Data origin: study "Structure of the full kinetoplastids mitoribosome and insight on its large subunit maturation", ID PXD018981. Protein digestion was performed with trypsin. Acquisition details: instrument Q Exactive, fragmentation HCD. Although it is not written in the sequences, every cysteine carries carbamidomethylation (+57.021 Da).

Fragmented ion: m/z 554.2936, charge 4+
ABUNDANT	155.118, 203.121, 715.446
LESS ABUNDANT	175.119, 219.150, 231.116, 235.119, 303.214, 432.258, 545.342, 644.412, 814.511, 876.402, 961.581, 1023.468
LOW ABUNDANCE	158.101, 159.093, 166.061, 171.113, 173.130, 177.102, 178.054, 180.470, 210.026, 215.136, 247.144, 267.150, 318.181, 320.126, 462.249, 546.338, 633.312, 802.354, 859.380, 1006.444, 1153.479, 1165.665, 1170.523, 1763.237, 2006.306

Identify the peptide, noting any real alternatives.
VMPHLNGNADGFFVAVLEKR
Confidence in the match: secure, 99%
Close rivals: nothing close

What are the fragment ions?
internal-VA	171.113
y1	175.119
a2	203.121
internal-FV-CO	219.150
b2	231.116
internal-PH	235.119
internal-FV	247.144
y2	303.214
internal-FVA	318.181
internal-DGF	320.126
y3	432.258
internal-PHLN	462.249
y4	545.342
internal-PHLNGN	633.312
y5	644.412
y6	715.446
y7	814.511
y8	961.581
y10	1165.665

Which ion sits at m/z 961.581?
The peak at m/z 961.581 belongs to y8, i.e. the last 8 residues (FVAVLEKR), charge 1+.

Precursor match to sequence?
Calculated m/z 554.2927 implies an error of +1.7 ppm.

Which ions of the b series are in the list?
b2.

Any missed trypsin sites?
n = 1; after K19.